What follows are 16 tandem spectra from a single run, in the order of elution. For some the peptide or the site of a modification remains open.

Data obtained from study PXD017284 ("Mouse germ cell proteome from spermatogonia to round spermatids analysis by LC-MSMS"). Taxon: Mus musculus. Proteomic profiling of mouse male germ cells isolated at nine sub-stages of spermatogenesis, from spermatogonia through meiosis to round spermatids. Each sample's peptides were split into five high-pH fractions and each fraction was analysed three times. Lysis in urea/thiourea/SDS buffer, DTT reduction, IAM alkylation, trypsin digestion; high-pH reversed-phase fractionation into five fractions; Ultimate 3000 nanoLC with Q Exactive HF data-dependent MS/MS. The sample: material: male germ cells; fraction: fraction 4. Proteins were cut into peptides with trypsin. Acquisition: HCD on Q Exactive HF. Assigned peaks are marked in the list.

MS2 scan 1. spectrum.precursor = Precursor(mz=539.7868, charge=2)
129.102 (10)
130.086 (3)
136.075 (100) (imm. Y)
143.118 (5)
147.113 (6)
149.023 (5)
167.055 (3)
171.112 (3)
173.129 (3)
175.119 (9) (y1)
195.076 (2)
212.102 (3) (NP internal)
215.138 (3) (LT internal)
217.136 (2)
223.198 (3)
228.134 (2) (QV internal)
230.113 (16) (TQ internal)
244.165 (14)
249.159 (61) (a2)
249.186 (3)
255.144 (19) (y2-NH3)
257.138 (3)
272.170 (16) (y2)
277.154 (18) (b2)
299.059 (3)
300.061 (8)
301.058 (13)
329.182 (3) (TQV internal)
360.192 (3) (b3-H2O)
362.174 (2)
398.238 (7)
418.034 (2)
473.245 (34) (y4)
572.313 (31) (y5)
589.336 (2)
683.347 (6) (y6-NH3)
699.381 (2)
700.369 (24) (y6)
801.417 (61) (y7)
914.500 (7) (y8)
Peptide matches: {"YLTQVSNPR via the M+1 peak": "high"}
Theoretical neutral mass: 1076.5615 Da; Share of listed intensity explained: 80%; Source protein: Protein EOLA1 (Eola1, Q9D1F3); Protein's organism: Mus musculus; Neutral mass: 1077.559 Da (M+1 peak); Order taken from the database: S6-N7

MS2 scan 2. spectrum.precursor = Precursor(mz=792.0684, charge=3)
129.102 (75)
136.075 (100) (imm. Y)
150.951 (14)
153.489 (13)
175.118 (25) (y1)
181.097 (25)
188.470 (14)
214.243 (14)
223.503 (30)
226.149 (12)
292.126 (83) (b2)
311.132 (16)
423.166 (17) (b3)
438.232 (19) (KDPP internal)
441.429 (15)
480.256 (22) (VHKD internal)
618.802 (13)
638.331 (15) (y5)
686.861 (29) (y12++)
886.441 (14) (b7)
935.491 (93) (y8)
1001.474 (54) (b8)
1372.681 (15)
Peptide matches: {"YQMVVHKDPPDKPTVSQFTR via the M+1 peak": "fairly high"}
Theoretical neutral mass: 2372.1947 Da; Share of listed intensity explained: 65%; Source protein: Arginyl-tRNA--protein transferase 1 (Ate1, Q9Z2A5); Protein's organism: Mus musculus; Neutral mass: 2373.183 Da (M+1 peak); Order taken from the database: Y1-Q2, V4-K7, P9-K12, P13-V15, S16-T19

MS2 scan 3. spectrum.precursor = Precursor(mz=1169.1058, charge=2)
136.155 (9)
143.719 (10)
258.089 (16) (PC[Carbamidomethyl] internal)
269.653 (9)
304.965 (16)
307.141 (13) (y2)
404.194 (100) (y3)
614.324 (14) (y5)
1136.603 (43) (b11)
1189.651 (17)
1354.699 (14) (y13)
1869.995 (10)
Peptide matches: {"M[Oxidation]ERPGPGIKPGEVVATSPLPC[Carbamidomethyl]K via the M+1 peak": "low", "MERPGP[Oxidation]GIKPGEVVATSPLPC[Carbamidomethyl]K via the M+1 peak": "very low", "MERP[Oxidation]GPGIKPGEVVATSPLPC[Carbamidomethyl]K via the M+1 peak": "very low"}
Neutral mass: 2336.197 Da (M+1 peak)

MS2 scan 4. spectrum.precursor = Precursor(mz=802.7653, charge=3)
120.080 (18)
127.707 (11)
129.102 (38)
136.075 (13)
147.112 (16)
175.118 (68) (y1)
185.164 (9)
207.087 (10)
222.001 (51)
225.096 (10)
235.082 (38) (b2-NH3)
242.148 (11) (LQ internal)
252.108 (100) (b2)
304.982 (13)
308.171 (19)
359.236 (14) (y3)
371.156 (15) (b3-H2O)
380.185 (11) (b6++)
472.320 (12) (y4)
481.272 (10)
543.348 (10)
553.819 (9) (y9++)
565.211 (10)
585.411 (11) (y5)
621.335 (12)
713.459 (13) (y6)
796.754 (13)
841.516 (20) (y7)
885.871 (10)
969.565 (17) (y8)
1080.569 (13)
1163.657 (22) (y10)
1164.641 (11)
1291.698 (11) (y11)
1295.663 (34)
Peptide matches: {"HNHELQLLQQGHQQQLLALR via the M+2 peak": "fairly high"}
Theoretical neutral mass: 2403.2884 Da; Share of listed intensity explained: 53%; Source protein: Pericentrin (Pcnt, P48725); Protein's organism: Mus musculus; Neutral mass: 2405.274 Da (M+2 peak); Order taken from the database: H1-N2, H3-Q6, L7-Q9, A18-L19

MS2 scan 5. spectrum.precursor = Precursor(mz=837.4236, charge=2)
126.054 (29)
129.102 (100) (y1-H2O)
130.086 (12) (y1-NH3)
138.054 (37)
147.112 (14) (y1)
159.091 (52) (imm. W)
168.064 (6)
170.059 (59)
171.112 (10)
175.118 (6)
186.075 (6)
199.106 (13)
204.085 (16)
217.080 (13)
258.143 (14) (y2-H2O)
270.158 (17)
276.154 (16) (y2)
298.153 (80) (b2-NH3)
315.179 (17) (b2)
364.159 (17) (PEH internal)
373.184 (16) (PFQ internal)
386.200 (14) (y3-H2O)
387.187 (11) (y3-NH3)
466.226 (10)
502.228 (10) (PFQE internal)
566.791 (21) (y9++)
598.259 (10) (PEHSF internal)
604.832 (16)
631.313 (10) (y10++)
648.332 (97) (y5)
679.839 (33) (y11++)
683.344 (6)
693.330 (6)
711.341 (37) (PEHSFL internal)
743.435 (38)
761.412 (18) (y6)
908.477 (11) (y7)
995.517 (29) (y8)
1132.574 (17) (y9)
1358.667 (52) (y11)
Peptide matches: {"WKPEHSFLPFQEK via the M+1 peak": "high"}
Theoretical neutral mass: 1671.8409 Da; Share of listed intensity explained: 71%; Source protein: BCLAF1 and THRAP3 family member 3 (Bclaf3, A2AG58); Protein's organism: Mus musculus; Neutral mass: 1672.833 Da (M+1 peak); Order taken from the database: W1-K2, P9-Q11

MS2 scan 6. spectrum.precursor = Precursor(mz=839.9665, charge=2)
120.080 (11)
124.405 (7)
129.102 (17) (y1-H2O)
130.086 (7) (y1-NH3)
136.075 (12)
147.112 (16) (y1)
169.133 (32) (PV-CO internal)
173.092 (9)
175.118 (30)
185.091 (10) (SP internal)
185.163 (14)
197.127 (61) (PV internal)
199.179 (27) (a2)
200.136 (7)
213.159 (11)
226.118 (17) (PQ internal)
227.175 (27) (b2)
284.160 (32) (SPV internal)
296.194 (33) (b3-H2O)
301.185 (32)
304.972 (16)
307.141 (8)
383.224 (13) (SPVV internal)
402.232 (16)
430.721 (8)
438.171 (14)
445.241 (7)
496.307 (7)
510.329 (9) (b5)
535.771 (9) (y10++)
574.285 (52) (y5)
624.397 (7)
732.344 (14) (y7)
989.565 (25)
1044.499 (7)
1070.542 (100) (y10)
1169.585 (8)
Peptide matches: {"LLSPVVPQISAPQSN[Deamidated]K": "fairly high"}
Theoretical neutral mass: 1677.9301 Da; Share of listed intensity explained: 65%; Source protein: Nuclear pore complex protein Nup93 (Nup93, Q8BJ71); Protein's organism: Mus musculus; Neutral mass: 1677.918 Da; Order taken from the database: S3-V5, P7-I9, S10-A11, P12-N15

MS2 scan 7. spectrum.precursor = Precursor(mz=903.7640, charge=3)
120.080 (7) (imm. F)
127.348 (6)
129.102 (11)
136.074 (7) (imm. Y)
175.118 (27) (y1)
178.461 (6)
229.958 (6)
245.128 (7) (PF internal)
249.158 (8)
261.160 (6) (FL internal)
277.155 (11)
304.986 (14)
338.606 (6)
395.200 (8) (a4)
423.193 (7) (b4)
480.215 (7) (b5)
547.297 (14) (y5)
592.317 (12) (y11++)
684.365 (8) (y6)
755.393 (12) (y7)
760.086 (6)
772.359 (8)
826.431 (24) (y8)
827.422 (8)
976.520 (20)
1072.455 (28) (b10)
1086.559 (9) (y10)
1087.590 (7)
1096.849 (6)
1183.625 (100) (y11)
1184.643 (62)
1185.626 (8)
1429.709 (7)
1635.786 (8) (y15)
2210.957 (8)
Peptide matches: {"LGDHGYDNSLPSMHPFLAAHGPAFR via the M+2 peak": "fairly high"}
Theoretical neutral mass: 2706.2761 Da; Share of listed intensity explained: 58%; Source protein: Bis(5'-adenosyl)-triphosphatase enpp4 (Enpp4, Q8BTJ4); Protein's organism: Mus musculus; Neutral mass: 2708.270 Da (M+2 peak); Order taken from the database: L1-H4, Y6-L10, P11-H14, F16-L17, G21-F24

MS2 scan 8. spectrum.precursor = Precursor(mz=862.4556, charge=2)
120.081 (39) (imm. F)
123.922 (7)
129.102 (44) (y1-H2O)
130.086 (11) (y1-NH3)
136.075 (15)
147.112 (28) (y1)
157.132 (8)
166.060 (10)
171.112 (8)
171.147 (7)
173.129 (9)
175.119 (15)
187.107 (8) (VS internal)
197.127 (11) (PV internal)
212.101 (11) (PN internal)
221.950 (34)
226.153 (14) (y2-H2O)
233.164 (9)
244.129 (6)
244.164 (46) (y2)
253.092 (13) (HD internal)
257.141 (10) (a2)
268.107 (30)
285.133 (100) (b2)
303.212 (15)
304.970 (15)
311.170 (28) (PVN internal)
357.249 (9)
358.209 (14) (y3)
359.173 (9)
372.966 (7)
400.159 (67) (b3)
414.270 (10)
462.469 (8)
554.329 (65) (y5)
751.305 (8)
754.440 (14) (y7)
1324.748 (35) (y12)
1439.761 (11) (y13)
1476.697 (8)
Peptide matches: {"FHDPNFLVSIPVNPK": "high"}
Theoretical neutral mass: 1722.9093 Da; Share of listed intensity explained: 69%; Source protein: Tumor rejection antigen P815A (Trap1a, P19473); Protein's organism: Mus musculus; Neutral mass: 1722.897 Da; Order taken from the database: F1-H2, P4-V8, S9-I10, P11-V12

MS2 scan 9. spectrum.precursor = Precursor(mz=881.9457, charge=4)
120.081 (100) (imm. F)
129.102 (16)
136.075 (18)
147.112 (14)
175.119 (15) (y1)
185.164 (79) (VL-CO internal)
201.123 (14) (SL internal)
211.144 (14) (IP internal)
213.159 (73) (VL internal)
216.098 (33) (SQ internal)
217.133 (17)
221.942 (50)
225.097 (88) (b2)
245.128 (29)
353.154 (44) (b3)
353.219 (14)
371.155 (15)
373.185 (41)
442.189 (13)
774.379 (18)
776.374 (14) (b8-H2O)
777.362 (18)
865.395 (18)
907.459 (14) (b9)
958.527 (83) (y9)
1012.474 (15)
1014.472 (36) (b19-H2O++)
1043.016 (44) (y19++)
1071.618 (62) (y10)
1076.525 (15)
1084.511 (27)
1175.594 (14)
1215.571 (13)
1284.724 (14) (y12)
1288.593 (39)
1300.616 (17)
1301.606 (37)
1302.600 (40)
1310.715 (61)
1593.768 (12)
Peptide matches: {"SHQGPSLSLFSQGIPEHQDGHNVLSSSLQAPLR via the M+1 peak": "fairly high"}
Theoretical neutral mass: 3522.7604 Da; Share of listed intensity explained: 56%; Source protein: Phosphatidylinositol-3,5-bisphosphate 3-phosphatase MTMR3 (Mtmr3, Q8K296); Protein's organism: Mus musculus; Neutral mass: 3523.754 Da (M+1 peak); Order taken from the database: S1-H2, G4-L9, F10-I14, P15-H21, N22-V23, S25-L32

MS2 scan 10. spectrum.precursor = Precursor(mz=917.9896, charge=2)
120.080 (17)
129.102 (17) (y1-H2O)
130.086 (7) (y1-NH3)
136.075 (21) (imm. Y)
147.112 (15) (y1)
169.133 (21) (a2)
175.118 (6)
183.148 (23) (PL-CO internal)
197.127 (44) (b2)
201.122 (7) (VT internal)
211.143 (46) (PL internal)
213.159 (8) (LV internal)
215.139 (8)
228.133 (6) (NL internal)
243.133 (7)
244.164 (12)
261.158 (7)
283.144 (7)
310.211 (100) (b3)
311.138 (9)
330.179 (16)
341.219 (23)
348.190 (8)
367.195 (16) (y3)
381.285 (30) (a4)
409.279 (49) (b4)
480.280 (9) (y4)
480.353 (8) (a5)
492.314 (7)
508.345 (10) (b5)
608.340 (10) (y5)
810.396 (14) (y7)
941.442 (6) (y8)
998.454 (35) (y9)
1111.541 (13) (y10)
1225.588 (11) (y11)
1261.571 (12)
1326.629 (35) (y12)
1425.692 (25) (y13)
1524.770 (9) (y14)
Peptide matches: {"VPLVVTNLGMSDQLGYK via the M+1 peak": "high"}
Theoretical neutral mass: 1832.9706 Da; Share of listed intensity explained: 81%; Source protein: BRCA1-A complex subunit Abraxas 1 (Abraxas1, Q8BPZ8); Protein's organism: Mus musculus; Neutral mass: 1833.965 Da (M+1 peak); Order taken from the database: V1-P2, S11-D12, G15-Y16

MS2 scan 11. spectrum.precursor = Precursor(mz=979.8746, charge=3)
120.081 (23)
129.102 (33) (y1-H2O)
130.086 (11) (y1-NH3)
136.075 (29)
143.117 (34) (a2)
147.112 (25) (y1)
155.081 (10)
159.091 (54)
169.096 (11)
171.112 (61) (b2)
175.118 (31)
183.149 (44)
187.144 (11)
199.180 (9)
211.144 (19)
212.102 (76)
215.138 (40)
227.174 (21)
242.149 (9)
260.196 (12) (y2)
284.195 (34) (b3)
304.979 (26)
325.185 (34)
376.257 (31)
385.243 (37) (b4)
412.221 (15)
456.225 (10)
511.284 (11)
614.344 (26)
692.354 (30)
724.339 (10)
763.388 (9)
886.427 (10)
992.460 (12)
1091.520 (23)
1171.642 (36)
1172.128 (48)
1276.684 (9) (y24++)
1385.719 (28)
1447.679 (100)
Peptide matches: {"AVLTPLPGNQGIGNLEEGPQHLTVLQLK via the M+1 peak": "low"}
Neutral mass: 2936.602 Da (M+1 peak)

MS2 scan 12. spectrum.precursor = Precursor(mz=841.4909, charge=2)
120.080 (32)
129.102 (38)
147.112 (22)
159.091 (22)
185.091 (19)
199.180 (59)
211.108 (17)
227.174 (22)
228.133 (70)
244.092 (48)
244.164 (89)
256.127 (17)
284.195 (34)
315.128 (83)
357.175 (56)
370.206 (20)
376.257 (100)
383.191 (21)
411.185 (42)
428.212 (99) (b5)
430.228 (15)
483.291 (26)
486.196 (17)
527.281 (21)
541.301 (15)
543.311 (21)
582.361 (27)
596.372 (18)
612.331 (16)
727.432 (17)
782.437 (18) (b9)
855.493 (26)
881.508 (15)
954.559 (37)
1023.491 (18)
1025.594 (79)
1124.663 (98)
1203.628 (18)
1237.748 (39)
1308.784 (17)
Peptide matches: {"ALGGEGLLALRDVLQR via the M+1 peak": "very low", "LKMVTPRPASTRVPK via the M+1 peak": "very low"}
Neutral mass: 1680.967 Da (M+1 peak)

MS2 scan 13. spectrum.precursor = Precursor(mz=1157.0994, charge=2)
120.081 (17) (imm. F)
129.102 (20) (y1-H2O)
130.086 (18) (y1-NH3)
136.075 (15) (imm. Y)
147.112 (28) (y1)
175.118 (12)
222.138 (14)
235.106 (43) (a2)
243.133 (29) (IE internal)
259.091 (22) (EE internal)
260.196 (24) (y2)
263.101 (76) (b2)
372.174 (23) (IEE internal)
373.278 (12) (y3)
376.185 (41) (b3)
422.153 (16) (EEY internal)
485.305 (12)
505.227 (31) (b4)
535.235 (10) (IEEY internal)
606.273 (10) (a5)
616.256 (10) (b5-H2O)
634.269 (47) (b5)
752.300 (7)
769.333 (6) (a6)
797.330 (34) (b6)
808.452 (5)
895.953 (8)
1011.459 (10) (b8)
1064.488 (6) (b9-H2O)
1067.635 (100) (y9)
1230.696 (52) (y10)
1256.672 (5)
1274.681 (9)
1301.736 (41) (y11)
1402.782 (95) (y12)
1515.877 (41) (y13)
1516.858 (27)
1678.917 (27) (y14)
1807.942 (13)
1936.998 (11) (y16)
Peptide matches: {"DFIEEYITAYPNRPMVLLK via the M+1 peak": "high"}
Theoretical neutral mass: 2311.1922 Da; Share of listed intensity explained: 89%; Source protein: Histone-lysine N-methyltransferase SETDB1 (Setdb1, O88974); Protein's organism: Mus musculus; Neutral mass: 2312.184 Da (M+1 peak); Order taken from the database: D1-F2, P11-V16

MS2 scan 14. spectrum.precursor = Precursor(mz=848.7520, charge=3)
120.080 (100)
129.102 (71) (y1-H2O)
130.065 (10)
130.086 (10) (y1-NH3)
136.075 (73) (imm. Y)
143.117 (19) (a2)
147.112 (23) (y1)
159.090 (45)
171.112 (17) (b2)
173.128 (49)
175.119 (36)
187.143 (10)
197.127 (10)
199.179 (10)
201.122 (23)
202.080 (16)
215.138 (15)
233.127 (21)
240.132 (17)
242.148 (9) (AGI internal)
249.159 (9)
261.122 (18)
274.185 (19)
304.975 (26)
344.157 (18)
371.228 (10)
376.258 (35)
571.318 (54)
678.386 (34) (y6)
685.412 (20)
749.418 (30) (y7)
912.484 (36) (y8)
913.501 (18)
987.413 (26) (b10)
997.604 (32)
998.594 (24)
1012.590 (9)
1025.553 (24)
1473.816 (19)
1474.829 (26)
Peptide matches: {"AVDGMQQEGAPYTGILYAGIM[Oxidation]LTK via the M+1 peak": "fairly high"}
Theoretical neutral mass: 2542.2447 Da; Share of listed intensity explained: 32%; Source protein: Trifunctional purine biosynthetic protein adenosine-3 (Gart, Q64737); Protein's organism: Mus musculus; Neutral mass: 2543.234 Da (M+1 peak); Order taken from the database: A1-V2, D3-A10, P11-L16, G19-T23

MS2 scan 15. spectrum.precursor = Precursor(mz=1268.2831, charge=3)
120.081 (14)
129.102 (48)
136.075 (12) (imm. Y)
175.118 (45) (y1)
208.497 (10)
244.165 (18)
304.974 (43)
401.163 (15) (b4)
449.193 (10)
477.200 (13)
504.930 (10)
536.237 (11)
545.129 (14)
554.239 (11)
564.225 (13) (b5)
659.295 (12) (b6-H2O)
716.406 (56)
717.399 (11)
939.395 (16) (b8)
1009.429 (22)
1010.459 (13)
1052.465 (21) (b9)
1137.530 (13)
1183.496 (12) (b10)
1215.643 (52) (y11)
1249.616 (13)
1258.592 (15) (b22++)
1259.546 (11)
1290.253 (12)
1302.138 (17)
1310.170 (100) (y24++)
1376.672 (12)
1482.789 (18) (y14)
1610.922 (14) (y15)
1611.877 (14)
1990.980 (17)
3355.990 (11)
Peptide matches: {"SPSEYLMMLMPPSPEEEKDKPVAPSNVLSMAQLR via the M+1 peak": "fairly high"}
Theoretical neutral mass: 3800.8497 Da; Share of listed intensity explained: 45%; Source protein: DNA-directed RNA polymerase III subunit RPC5 (Polr3e, Q9CZT4); Protein's organism: Mus musculus; Neutral mass: 3801.827 Da (M+1 peak); Order taken from the database: S1-E4, L6-M8, P11-D19, P21-V22, P24-L33

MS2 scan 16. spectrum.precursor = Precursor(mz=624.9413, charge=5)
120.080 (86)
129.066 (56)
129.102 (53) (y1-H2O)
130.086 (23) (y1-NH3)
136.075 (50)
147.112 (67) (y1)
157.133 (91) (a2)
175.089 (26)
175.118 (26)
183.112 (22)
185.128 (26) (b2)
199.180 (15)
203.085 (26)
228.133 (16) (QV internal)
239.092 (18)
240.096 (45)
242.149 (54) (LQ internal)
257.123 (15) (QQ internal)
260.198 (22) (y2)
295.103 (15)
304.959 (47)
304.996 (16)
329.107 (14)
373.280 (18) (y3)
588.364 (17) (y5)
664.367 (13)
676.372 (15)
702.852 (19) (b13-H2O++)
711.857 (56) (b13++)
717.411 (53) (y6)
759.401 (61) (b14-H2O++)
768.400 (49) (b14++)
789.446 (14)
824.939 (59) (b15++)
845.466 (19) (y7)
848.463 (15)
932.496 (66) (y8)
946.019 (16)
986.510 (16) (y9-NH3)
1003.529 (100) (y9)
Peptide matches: {"ALQSDKEVEAHLTLLLQQVASQENTLLK via the M+1 peak": "fairly high"}
Theoretical neutral mass: 3118.6874 Da; Share of listed intensity explained: 63%; Source protein: Structural maintenance of chromosomes protein 1B (Smc1b, Q920F6); Protein's organism: Mus musculus; Neutral mass: 3119.670 Da (M+1 peak); Order taken from the database: A1-L2, Q3-T13, L16-V19, N24-T25